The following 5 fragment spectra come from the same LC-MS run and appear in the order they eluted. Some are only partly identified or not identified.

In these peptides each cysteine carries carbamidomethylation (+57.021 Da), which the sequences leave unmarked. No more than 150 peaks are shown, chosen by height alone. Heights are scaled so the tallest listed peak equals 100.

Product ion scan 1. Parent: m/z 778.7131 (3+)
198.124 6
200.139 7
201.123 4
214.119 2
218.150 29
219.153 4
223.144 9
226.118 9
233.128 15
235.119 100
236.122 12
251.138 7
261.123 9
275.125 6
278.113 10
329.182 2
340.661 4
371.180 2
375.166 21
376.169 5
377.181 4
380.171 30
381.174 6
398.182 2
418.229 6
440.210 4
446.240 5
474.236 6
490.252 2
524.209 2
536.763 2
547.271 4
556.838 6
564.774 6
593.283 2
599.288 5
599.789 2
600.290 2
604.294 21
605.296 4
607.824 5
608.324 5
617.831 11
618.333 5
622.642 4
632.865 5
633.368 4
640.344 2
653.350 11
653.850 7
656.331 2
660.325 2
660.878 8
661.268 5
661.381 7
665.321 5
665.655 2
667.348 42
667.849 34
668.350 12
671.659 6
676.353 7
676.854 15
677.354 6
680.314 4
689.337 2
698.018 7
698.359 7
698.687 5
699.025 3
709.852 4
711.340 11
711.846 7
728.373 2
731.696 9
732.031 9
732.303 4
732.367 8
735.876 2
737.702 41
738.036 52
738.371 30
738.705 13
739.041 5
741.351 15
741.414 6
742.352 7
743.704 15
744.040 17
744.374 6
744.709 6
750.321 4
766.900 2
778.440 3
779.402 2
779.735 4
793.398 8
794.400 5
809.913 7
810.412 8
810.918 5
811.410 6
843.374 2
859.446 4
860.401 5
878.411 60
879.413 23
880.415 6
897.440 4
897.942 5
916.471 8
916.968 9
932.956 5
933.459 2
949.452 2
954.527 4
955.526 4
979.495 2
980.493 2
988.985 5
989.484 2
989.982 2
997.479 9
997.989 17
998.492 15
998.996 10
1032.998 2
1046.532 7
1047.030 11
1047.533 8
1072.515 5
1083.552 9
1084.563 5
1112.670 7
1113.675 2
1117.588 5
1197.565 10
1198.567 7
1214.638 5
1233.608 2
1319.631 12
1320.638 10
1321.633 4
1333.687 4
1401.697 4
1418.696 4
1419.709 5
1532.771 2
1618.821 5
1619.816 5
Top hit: none found
Neutral mass: 2333.117 Da

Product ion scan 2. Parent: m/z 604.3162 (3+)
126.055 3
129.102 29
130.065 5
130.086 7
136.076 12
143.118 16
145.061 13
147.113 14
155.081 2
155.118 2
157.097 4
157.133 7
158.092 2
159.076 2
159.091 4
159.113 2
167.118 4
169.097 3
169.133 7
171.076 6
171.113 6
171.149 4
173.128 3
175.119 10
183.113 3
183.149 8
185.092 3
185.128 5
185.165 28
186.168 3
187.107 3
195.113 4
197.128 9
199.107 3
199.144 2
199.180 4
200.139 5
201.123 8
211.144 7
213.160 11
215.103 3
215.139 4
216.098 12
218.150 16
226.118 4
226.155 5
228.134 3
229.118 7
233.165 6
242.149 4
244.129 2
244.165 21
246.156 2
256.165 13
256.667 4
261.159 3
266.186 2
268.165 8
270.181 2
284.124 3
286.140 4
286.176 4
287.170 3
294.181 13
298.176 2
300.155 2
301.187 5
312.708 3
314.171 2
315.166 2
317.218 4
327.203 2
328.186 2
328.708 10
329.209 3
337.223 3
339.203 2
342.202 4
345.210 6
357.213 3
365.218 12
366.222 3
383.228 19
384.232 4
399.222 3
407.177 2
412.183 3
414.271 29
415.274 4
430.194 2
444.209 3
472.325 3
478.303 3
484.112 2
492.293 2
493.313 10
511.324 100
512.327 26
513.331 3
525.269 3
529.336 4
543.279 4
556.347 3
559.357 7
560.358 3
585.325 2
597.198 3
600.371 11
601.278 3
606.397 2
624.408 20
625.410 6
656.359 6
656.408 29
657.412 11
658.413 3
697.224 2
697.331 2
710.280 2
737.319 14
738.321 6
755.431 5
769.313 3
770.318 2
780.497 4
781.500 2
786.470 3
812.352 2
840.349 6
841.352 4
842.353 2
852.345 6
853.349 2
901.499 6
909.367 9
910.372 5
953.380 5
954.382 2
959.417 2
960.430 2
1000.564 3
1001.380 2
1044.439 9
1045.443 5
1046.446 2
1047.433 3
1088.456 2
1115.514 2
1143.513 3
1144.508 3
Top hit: unidentified
Neutral mass: 1809.927 Da

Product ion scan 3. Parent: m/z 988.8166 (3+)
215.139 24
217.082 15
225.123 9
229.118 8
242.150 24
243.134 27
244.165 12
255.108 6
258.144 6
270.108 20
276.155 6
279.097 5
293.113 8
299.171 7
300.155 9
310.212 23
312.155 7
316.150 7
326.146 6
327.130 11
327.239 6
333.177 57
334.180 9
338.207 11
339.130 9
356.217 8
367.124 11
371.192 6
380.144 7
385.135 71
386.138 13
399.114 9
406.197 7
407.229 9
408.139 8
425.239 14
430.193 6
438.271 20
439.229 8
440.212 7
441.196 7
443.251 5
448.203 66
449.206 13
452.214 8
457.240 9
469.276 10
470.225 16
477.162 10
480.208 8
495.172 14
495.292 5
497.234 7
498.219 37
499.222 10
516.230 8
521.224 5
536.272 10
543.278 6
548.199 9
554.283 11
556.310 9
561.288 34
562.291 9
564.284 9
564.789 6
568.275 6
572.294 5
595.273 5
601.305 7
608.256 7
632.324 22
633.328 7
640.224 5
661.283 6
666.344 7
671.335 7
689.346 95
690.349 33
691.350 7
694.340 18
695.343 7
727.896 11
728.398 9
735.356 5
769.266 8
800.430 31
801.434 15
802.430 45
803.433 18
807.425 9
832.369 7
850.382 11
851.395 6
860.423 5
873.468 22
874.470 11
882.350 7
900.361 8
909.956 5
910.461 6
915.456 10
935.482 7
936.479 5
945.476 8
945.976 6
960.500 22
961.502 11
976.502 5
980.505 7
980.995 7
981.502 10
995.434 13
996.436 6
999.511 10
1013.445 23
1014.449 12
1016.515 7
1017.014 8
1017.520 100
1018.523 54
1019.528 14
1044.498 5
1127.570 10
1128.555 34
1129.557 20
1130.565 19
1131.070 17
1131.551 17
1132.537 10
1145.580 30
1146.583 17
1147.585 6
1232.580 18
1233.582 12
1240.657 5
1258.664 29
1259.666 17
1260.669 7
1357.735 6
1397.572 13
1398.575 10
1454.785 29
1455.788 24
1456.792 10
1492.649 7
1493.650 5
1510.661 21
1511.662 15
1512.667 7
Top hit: ELLSEYDYPGDDLPVIQGSALGALNGEK picked at isotope +1
How sure: 0.90
Formula: C131H203N31O47; Bonds covered: 12 of 27; Neutral mass: 2963.428 Da (M+1 peak)
Annotated peaks:
385.14 PGDD internal
333.18 y3+
498.22 PGDDL internal
243.13 b2+
242.15 ALG internal
215.14 a2+
1013.45 b8+
310.21 LPV internal
1510.66 b13+
438.27 PVIQ internal
270.11 PGD internal
1511.66 b13+ iso1
425.24 b4-H2O+
495.17 SEYD internal
386.14 PGDD internal iso1
1397.57 b12+
995.43 b8-H2O+
1014.45 b8+ iso1
554.28 b5-H2O+
850.38 b7+
338.21 b3-H2O+
1398.58 b12+ iso1
999.51 y11-NH3+
1127.57 y12-NH3+
499.22 PGDDL internal iso1
334.18 y3+ iso1
225.12 b2-H2O+
564.28 y12-NH3++
945.48 y27+++
408.14 EYD internal
356.22 b3+
299.17 IQG internal
671.34 y7-NH3+
832.37 b7-H2O+
1492.65 b13-H2O+
380.14 SEY internal
441.20 DDLP internal
1512.67 b13+ iso2
316.15 y3-NH3+
543.28 y5-NH3+
996.44 b8-H2O+ iso1
430.19 y4-NH3+
564.79 y12-NH3++ iso1
258.14 y2-H2O+
276.16 y2+
572.29 b5+
1493.65 b13-H2O+ iso1
443.25 b4+
495.29 PVIQG internal
735.36 b6+
1240.66 y13-NH3+
595.27 PGDDLP internal

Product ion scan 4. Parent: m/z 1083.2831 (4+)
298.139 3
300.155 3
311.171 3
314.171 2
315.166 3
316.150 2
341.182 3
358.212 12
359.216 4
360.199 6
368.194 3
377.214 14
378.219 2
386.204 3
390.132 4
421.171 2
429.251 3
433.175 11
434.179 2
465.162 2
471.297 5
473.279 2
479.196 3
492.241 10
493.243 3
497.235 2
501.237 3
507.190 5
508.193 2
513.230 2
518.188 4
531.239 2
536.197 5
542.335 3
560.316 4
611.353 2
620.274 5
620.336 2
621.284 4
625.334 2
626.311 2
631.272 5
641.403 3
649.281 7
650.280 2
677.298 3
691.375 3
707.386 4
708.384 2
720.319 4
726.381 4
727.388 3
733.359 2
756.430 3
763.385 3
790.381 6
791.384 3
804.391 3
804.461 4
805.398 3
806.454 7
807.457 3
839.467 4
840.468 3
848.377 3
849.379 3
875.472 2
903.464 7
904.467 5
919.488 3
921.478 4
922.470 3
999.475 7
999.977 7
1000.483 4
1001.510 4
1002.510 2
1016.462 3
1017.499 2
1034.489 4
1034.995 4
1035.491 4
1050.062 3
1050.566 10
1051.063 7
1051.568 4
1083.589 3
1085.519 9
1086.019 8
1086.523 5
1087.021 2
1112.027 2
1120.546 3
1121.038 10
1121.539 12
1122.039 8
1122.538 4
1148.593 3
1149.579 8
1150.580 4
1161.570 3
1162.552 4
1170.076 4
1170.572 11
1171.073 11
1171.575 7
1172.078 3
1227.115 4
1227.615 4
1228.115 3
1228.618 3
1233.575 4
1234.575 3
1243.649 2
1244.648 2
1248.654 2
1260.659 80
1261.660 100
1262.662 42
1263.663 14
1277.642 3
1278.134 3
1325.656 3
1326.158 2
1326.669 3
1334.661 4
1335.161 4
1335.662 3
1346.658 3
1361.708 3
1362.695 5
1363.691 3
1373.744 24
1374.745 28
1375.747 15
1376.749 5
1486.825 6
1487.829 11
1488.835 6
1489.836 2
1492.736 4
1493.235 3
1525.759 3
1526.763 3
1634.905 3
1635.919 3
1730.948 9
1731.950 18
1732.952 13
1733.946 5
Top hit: none found
Neutral mass: 4329.103 Da
Seems to contain ions of: AVDM[Oxidation]PFLLPIEDVFSIQGR [z=2] - y3+ 360.20, b4+ 433.18, y5+ 560.32, b6+ 677.30, y6+ 707.39, b7+ 790.38, y7+ 806.45, b8+ 903.46, y8+ 921.48, y11+ 1260.66, y12+ 1373.74, y13+ 1486.83, y15+ 1730.95

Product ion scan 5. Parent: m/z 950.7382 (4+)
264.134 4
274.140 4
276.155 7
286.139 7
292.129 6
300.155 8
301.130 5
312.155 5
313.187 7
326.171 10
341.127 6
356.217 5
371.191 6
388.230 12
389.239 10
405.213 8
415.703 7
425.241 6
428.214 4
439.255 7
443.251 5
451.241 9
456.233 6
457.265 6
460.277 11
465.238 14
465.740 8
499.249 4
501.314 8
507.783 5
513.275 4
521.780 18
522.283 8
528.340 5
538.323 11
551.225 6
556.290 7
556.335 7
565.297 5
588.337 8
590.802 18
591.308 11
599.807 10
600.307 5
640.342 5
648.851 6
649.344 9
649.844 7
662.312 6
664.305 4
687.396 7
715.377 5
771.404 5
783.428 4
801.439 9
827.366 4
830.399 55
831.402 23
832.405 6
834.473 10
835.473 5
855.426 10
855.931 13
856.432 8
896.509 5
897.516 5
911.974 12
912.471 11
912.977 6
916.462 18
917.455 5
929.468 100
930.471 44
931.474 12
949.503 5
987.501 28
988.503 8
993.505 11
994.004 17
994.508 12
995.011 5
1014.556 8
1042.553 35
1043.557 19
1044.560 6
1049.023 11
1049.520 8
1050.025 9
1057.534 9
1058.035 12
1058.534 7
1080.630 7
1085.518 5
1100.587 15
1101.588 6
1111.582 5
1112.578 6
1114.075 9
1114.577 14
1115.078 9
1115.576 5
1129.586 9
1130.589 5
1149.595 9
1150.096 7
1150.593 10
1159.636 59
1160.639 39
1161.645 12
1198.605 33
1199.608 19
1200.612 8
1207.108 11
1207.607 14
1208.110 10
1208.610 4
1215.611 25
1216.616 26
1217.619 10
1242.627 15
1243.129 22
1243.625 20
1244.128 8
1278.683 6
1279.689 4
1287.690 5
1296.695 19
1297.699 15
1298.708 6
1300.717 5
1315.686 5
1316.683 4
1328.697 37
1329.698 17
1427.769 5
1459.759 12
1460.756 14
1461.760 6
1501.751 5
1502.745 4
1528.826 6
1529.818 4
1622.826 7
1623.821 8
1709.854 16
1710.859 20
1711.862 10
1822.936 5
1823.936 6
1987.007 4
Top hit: none found
Neutral mass: 3798.924 Da
Seems to contain ions of: TTIRNEDVISSVADALQYISYYHPLDFVQALEK [z=4] - y2+ 276.16, y3+ 389.24, y4+ 460.28, y5+ 588.34, b6+ 715.38, b7+ 830.40, y7+ 834.47, b8+ 929.47, y8+ 949.50, b9+ 1042.55, b10+ 1129.59, y10+ 1159.64, b11+ 1216.62, y11+ 1296.70, b12+ 1315.69, y12+ 1459.76, b14+ 1501.75, y13+ 1622.83, y14+ 1709.85, y15+ 1822.94

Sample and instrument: Derived from Aliivibrio salmonicida LFI1238. Experimental condition: strain: LFI1238; medium: minimal medium with 1% beta-chitin as sole carbon source; time: mid-exponential phase. Digestion of the proteins employed trypsin. Acquisition details: instrument Q Exactive, fragmentation HCD.